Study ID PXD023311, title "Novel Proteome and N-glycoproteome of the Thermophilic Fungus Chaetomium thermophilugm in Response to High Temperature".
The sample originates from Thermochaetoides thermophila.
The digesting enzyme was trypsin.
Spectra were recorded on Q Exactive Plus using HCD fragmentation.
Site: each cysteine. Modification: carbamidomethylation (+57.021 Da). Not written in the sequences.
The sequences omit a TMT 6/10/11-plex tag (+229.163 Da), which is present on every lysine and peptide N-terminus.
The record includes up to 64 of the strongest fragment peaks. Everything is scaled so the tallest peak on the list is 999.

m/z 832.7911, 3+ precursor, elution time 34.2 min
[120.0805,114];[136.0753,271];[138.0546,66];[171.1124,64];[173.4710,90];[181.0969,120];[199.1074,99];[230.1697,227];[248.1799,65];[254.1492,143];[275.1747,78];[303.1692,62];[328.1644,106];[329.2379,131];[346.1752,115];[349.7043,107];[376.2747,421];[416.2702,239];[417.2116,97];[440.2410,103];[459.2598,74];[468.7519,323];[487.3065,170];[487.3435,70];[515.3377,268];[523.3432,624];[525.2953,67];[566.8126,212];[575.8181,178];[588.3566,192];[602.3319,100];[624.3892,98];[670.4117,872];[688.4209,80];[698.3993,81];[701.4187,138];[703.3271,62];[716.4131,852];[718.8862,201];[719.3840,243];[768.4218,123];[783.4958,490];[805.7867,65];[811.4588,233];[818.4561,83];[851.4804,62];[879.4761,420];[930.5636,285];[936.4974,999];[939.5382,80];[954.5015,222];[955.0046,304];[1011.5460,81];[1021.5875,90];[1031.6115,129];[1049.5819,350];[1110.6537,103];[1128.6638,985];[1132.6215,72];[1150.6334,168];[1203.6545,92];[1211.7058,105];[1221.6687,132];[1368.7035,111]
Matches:
#1 SVATQYGITAM[+15.9949]PTFLFFK [0.98]
PTMs: oxidation on M11
Precursor mass error: -1.0 ppm
Bond coverage: 16 of 17
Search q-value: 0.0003
Protein's organism: Chaetomium thermophilum
Measured neutral mass: 2495.351 Da
Order not fixed by the main ion series: S1-V2
Fragment matches: 120.0805 is imm(F) | 136.0753 is imm(Y) | 171.1124 is int VA | 181.0969 is int PT-18 | 199.1074 is int PT | 230.1697 is tag ion | 328.1644 is int PTF-18 | 346.1752 is int PTF | 376.2747 is y1 | 416.2702 is b2 | 459.2598 is int PTFL | 487.3065 is b3 | 523.3432 is y2 | 588.3566 is b4 | 670.4117 is y3 | 688.4209 is a5 | 698.3993 is b5-18 | 716.4131 is b5 | 783.4958 is y4 | 811.4588 is parent-64^3+ | 851.4804 is a6 | 879.4761 is b6 | 930.5636 is y5 | 936.4974 is b7 | 955.0046 is y14^2+ | 1021.5875 is a8 | 1031.6115 is y6 | 1049.5819 is b8 | 1110.6537 is y7-18 | 1128.6638 is y7 | 1132.6215 is b9-18 | 1150.6334 is b9 | 1203.6545 is b10-18 | 1211.7058 is y8-64 | 1221.6687 is b10 | 1368.7035 is b11